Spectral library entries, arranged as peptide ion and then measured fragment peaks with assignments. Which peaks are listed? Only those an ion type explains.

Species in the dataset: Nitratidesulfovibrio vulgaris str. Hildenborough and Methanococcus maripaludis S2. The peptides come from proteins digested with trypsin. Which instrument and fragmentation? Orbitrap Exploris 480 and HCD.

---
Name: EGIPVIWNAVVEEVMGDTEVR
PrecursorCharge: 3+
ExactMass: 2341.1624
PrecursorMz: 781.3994
peak_list:
  - mass_to_charge: 102.055
    y: 121
    ion: "a1"
  - mass_to_charge: 104.053
    y: 85
    ion: "imm(M)"
  - mass_to_charge: 159.093
    y: 27
    ion: "imm(W)"
  - mass_to_charge: 169.062
    y: 37
    ion: "b2-H2O"
  - mass_to_charge: 169.134
    y: 73
    ion: "int(PV-CO)"
  - mass_to_charge: 175.120
    y: 81
    ion: "y1"
  - mass_to_charge: 187.072
    y: 155
    ion: "b2"
  - mass_to_charge: 197.130
    y: 93
    ion: "int(PV)"
  - mass_to_charge: 201.124
    y: 53
    ion: "int(VE-CO)"
  - mass_to_charge: 229.120
    y: 123
    ion: "int(VE)"
  - mass_to_charge: 241.084
    y: 33
    ion: "int(EE-H2O)"
  - mass_to_charge: 259.094
    y: 113
    ion: "int(EE)"
  - mass_to_charge: 272.161
    y: 34
    ion: "a3"
  - mass_to_charge: 274.189
    y: 128
    ion: "y2"
  - mass_to_charge: 300.156
    y: 109
    ion: "b3"
  - mass_to_charge: 310.214
    y: 92
    ion: "int(IPV)"
  - mass_to_charge: 358.163
    y: 123
    ion: "int(VEE)"
  - mass_to_charge: 372.170
    y: 51
    ion: "int(WNA)"
  - mass_to_charge: 403.233
    y: 33
    ion: "y3"
  - mass_to_charge: 404.188
    y: 45
    ion: "y7²⁺"
  - mass_to_charge: 471.240
    y: 49
    ion: "int(WNAV)"
  - mass_to_charge: 478.268
    y: 57
    ion: "b5-H2O"
  - mass_to_charge: 485.253
    y: 39
    ion: "int(IWNA)"
  - mass_to_charge: 496.283
    y: 128
    ion: "b5"
  - mass_to_charge: 504.280
    y: 222
    ion: "y4"
  - mass_to_charge: 581.368
    y: 30
    ion: "a6"
  - mass_to_charge: 591.353
    y: 32
    ion: "b6-H2O"
  - mass_to_charge: 609.363
    y: 106
    ion: "b6"
  - mass_to_charge: 619.309
    y: 153
    ion: "y5"
  - mass_to_charge: 676.329
    y: 999
    ion: "y6"
  - mass_to_charge: 681.375
    y: 145
    ion: "int(PVIWNA)"
  - mass_to_charge: 795.443
    y: 50
    ion: "b7"
  - mass_to_charge: 807.371
    y: 796
    ion: "y7"
  - mass_to_charge: 906.440
    y: 256
    ion: "y8"
  - mass_to_charge: 909.488
    y: 36
    ion: "b8"
  - mass_to_charge: 962.515
    y: 43
    ion: "b9-H2O"
  - mass_to_charge: 980.525
    y: 123
    ion: "b9"
  - mass_to_charge: 1035.481
    y: 177
    ion: "y9"
  - mass_to_charge: 1079.590
    y: 137
    ion: "b10"
  - mass_to_charge: 1146.516
    y: 29
    ion: "y10-H2O"
  - mass_to_charge: 1164.527
    y: 221
    ion: "y10"
  - mass_to_charge: 1178.658
    y: 54
    ion: "b11"
  - mass_to_charge: 1263.594
    y: 200
    ion: "y11"
  - mass_to_charge: 1307.706
    y: 37
    ion: "b12"
  - mass_to_charge: 1362.666
    y: 52
    ion: "y12"
  - mass_to_charge: 1436.751
    y: 46
    ion: "b13"
P(correct): 0.99

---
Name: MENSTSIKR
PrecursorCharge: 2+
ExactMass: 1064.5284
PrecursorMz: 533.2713
peak_list:
  - mass_to_charge: 102.055
    y: 22
    ion: "imm(E)"
  - mass_to_charge: 104.053
    y: 392
    ion: "imm(M)"
  - mass_to_charge: 175.119
    y: 156
    ion: "y1"
  - mass_to_charge: 202.084
    y: 31
    ion: "int(NS)"
  - mass_to_charge: 233.095
    y: 438
    ion: "a2"
  - mass_to_charge: 261.091
    y: 367
    ion: "b2"
  - mass_to_charge: 303.214
    y: 131
    ion: "y2"
  - mass_to_charge: 346.213
    y: 51
    ion: "y6²⁺"
  - mass_to_charge: 375.134
    y: 71
    ion: "b3"
  - mass_to_charge: 394.721
    y: 49
    ion: "y7-NH3²⁺"
  - mass_to_charge: 403.231
    y: 242
    ion: "y7²⁺"
  - mass_to_charge: 416.302
    y: 50
    ion: "y3"
  - mass_to_charge: 458.746
    y: 172
    ion: "y8-H2O²⁺"
  - mass_to_charge: 467.751
    y: 227
    ion: "y8²⁺"
  - mass_to_charge: 503.330
    y: 218
    ion: "y4"
  - mass_to_charge: 524.268
    y: 74
    ion: "precursor-H2O²⁺"
  - mass_to_charge: 524.762
    y: 121
    ion: "precursor-NH3²⁺"
  - mass_to_charge: 604.378
    y: 268
    ion: "y5"
  - mass_to_charge: 673.402
    y: 22
    ion: "y6-H2O"
  - mass_to_charge: 691.411
    y: 370
    ion: "y6"
  - mass_to_charge: 787.445
    y: 53
    ion: "y7-H2O"
  - mass_to_charge: 788.424
    y: 156
    ion: "y7-NH3"
  - mass_to_charge: 805.454
    y: 999
    ion: "y7"
  - mass_to_charge: 917.476
    y: 114
    ion: "y8-NH3"
  - mass_to_charge: 934.497
    y: 359
    ion: "y8"
P(correct): 0.99

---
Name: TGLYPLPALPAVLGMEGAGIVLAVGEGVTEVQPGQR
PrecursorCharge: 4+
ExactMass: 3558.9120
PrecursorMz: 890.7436
peak_list:
  - mass_to_charge: 104.054
    y: 106
    ion: "imm(M)"
  - mass_to_charge: 136.076
    y: 88
    ion: "imm(Y)"
  - mass_to_charge: 169.098
    y: 65
    ion: "int(PA)"
  - mass_to_charge: 175.120
    y: 89
    ion: "y1"
  - mass_to_charge: 213.160
    y: 61
    ion: "int(VL)"
  - mass_to_charge: 268.167
    y: 57
    ion: "int(PAV)"
  - mass_to_charge: 270.183
    y: 59
    ion: "int(VLG)"
  - mass_to_charge: 272.162
    y: 264
    ion: "b3"
  - mass_to_charge: 318.114
    y: 65
    ion: "int(GME)"
  - mass_to_charge: 357.178
    y: 76
    ion: "int(EVQ)"
  - mass_to_charge: 407.230
    y: 111
    ion: "a4"
  - mass_to_charge: 435.227
    y: 186
    ion: "b4"
  - mass_to_charge: 457.254
    y: 999
    ion: "y4"
  - mass_to_charge: 492.318
    y: 98
    ion: "int(PLPAL)"
  - mass_to_charge: 585.313
    y: 344
    ion: "y5"
  - mass_to_charge: 645.369
    y: 185
    ion: "b6"
  - mass_to_charge: 684.383
    y: 346
    ion: "y6"
  - mass_to_charge: 914.474
    y: 541
    ion: "y8"
  - mass_to_charge: 926.542
    y: 286
    ion: "b9"
  - mass_to_charge: 1013.541
    y: 73
    ion: "y9"
  - mass_to_charge: 1070.567
    y: 228
    ion: "y10"
  - mass_to_charge: 1094.627
    y: 125
    ion: "b11"
  - mass_to_charge: 1095.635
    y: 134
    ion: "b11 13C"
  - mass_to_charge: 1193.698
    y: 195
    ion: "b12"
  - mass_to_charge: 1199.614
    y: 108
    ion: "y11"
  - mass_to_charge: 1256.624
    y: 357
    ion: "y12"
  - mass_to_charge: 1306.783
    y: 67
    ion: "b13"
  - mass_to_charge: 1355.691
    y: 96
    ion: "y13"
  - mass_to_charge: 1363.799
    y: 87
    ion: "b14"
  - mass_to_charge: 1364.795
    y: 123
    ion: "b14 13C"
  - mass_to_charge: 1426.734
    y: 95
    ion: "y14"
P(correct): 0.99

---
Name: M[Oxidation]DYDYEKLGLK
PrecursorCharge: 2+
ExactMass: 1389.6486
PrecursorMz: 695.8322
peak_list:
  - mass_to_charge: 104.053
    y: 90
    ion: "imm(M)"
  - mass_to_charge: 129.102
    y: 999
    ion: "y1-H2O"
  - mass_to_charge: 130.087
    y: 374
    ion: "y1-NH3"
  - mass_to_charge: 136.076
    y: 541
    ion: "imm(Y)"
  - mass_to_charge: 147.113
    y: 776
    ion: "y1"
  - mass_to_charge: 199.072
    y: 163
    ion: "b2-CH4SO"
  - mass_to_charge: 260.198
    y: 289
    ion: "y2"
  - mass_to_charge: 263.070
    y: 600
    ion: "b2"
  - mass_to_charge: 317.219
    y: 430
    ion: "y3"
  - mass_to_charge: 362.135
    y: 158
    ion: "b3-CH4SO"
  - mass_to_charge: 426.133
    y: 361
    ion: "b3"
  - mass_to_charge: 430.303
    y: 294
    ion: "y4"
  - mass_to_charge: 477.163
    y: 125
    ion: "b4-CH4SO"
  - mass_to_charge: 541.161
    y: 246
    ion: "b4"
  - mass_to_charge: 558.398
    y: 321
    ion: "y5"
  - mass_to_charge: 564.803
    y: 375
    ion: "y9²⁺"
  - mass_to_charge: 622.317
    y: 143
    ion: "y10²⁺"
  - mass_to_charge: 663.834
    y: 643
    ion: "precursor-CH4SO²⁺"
  - mass_to_charge: 687.323
    y: 122
    ion: "precursor-NH3²⁺"
  - mass_to_charge: 850.506
    y: 658
    ion: "y7"
  - mass_to_charge: 965.533
    y: 899
    ion: "y8"
  - mass_to_charge: 1128.596
    y: 579
    ion: "y9"
  - mass_to_charge: 1243.626
    y: 333
    ion: "y10"
P(correct): 0.99

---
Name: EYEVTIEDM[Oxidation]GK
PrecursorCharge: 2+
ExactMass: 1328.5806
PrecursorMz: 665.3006
peak_list:
  - mass_to_charge: 102.055
    y: 276
    ion: "a1"
  - mass_to_charge: 129.102
    y: 676
    ion: "y1-H2O"
  - mass_to_charge: 130.086
    y: 71
    ion: "y1-NH3"
  - mass_to_charge: 136.076
    y: 246
    ion: "imm(Y)"
  - mass_to_charge: 147.114
    y: 138
    ion: "y1"
  - mass_to_charge: 183.113
    y: 71
    ion: "int(VT-H2O)"
  - mass_to_charge: 187.143
    y: 92
    ion: "int(TI-CO)"
  - mass_to_charge: 201.124
    y: 137
    ion: "int(VT)"
  - mass_to_charge: 215.139
    y: 84
    ion: "int(TI)"
  - mass_to_charge: 229.119
    y: 54
    ion: "int(EV)"
  - mass_to_charge: 265.119
    y: 672
    ion: "a2"
  - mass_to_charge: 275.103
    y: 386
    ion: "b2-H2O"
  - mass_to_charge: 287.172
    y: 99
    ion: "y3-CH4SO"
  - mass_to_charge: 293.114
    y: 292
    ion: "b2"
  - mass_to_charge: 351.169
    y: 185
    ion: "y3"
  - mass_to_charge: 402.197
    y: 72
    ion: "y4-CH4SO"
  - mass_to_charge: 404.146
    y: 400
    ion: "b3-H2O"
  - mass_to_charge: 422.156
    y: 244
    ion: "b3"
  - mass_to_charge: 466.197
    y: 205
    ion: "y4"
  - mass_to_charge: 531.243
    y: 150
    ion: "y5-CH4SO"
  - mass_to_charge: 577.226
    y: 106
    ion: "y5-H2O"
  - mass_to_charge: 595.238
    y: 463
    ion: "y5"
  - mass_to_charge: 604.268
    y: 116
    ion: "b5-H2O"
  - mass_to_charge: 644.326
    y: 148
    ion: "y6-CH4SO"
  - mass_to_charge: 708.325
    y: 414
    ion: "y6"
  - mass_to_charge: 745.375
    y: 566
    ion: "y7-CH4SO"
  - mass_to_charge: 791.362
    y: 67
    ion: "y7-H2O"
  - mass_to_charge: 809.373
    y: 999
    ion: "y7"
  - mass_to_charge: 844.441
    y: 204
    ion: "y8-CH4SO"
  - mass_to_charge: 908.440
    y: 363
    ion: "y8"
  - mass_to_charge: 1019.478
    y: 50
    ion: "y9-H2O"
  - mass_to_charge: 1037.485
    y: 281
    ion: "y9"
P(correct): 0.99

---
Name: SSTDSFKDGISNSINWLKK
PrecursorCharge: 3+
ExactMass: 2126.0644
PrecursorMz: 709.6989
peak_list:
  - mass_to_charge: 129.102
    y: 746
    ion: "y1-H2O"
  - mass_to_charge: 130.086
    y: 142
    ion: "y1-NH3"
  - mass_to_charge: 147.077
    y: 857
    ion: "a2"
  - mass_to_charge: 147.113
    y: 310
    ion: "y1"
  - mass_to_charge: 157.061
    y: 137
    ion: "b2-H2O"
  - mass_to_charge: 159.092
    y: 200
    ion: "imm(W)"
  - mass_to_charge: 175.072
    y: 778
    ion: "b2"
  - mass_to_charge: 202.083
    y: 122
    ion: "int(SN)"
  - mass_to_charge: 217.082
    y: 120
    ion: "int(TD)"
  - mass_to_charge: 242.187
    y: 114
    ion: "int(LK)"
  - mass_to_charge: 258.110
    y: 345
    ion: "b3-H2O"
  - mass_to_charge: 275.208
    y: 469
    ion: "y2"
  - mass_to_charge: 286.105
    y: 109
    ion: "int(STD-H2O)"
  - mass_to_charge: 301.129
    y: 105
    ion: "int(NW)"
  - mass_to_charge: 304.114
    y: 144
    ion: "int(STD)"
  - mass_to_charge: 388.293
    y: 214
    ion: "y3"
  - mass_to_charge: 391.148
    y: 139
    ion: "b4"
  - mass_to_charge: 414.218
    y: 186
    ion: "int(INW)"
  - mass_to_charge: 444.769
    y: 204
    ion: "y7²⁺"
  - mass_to_charge: 501.795
    y: 152
    ion: "y8²⁺"
  - mass_to_charge: 536.799
    y: 140
    ion: "y9-NH3²⁺"
  - mass_to_charge: 545.309
    y: 523
    ion: "y9²⁺"
  - mass_to_charge: 574.374
    y: 250
    ion: "y4"
  - mass_to_charge: 651.674
    y: 412
    ion: "y17³⁺"
  - mass_to_charge: 663.797
    y: 117
    ion: "b13²⁺"
  - mass_to_charge: 680.688
    y: 251
    ion: "y18³⁺"
  - mass_to_charge: 687.880
    y: 113
    ion: "y12²⁺"
  - mass_to_charge: 688.416
    y: 901
    ion: "y5"
  - mass_to_charge: 703.694
    y: 213
    ion: "precursor-H2O³⁺"
  - mass_to_charge: 751.921
    y: 306
    ion: "y13²⁺"
  - mass_to_charge: 801.501
    y: 422
    ion: "y6"
  - mass_to_charge: 825.455
    y: 329
    ion: "y14²⁺"
  - mass_to_charge: 860.462
    y: 157
    ion: "y15-NH3²⁺"
  - mass_to_charge: 868.373
    y: 103
    ion: "b8"
  - mass_to_charge: 868.973
    y: 595
    ion: "y15²⁺"
  - mass_to_charge: 888.533
    y: 609
    ion: "y7"
  - mass_to_charge: 917.489
    y: 112
    ion: "y16-H2O²⁺"
  - mass_to_charge: 917.980
    y: 263
    ion: "y16-NH3²⁺"
  - mass_to_charge: 925.392
    y: 574
    ion: "b9"
  - mass_to_charge: 926.495
    y: 803
    ion: "y16²⁺"
  - mass_to_charge: 968.498
    y: 354
    ion: "y17-NH3²⁺"
  - mass_to_charge: 977.010
    y: 999
    ion: "y17²⁺"
  - mass_to_charge: 1002.584
    y: 460
    ion: "y8"
  - mass_to_charge: 1038.480
    y: 341
    ion: "b10"
  - mass_to_charge: 1072.593
    y: 134
    ion: "y9-NH3"
  - mass_to_charge: 1089.608
    y: 788
    ion: "y9"
  - mass_to_charge: 1125.520
    y: 122
    ion: "b11"
  - mass_to_charge: 1259.706
    y: 165
    ion: "y11"
  - mass_to_charge: 1374.750
    y: 195
    ion: "y12"
P(correct): 0.99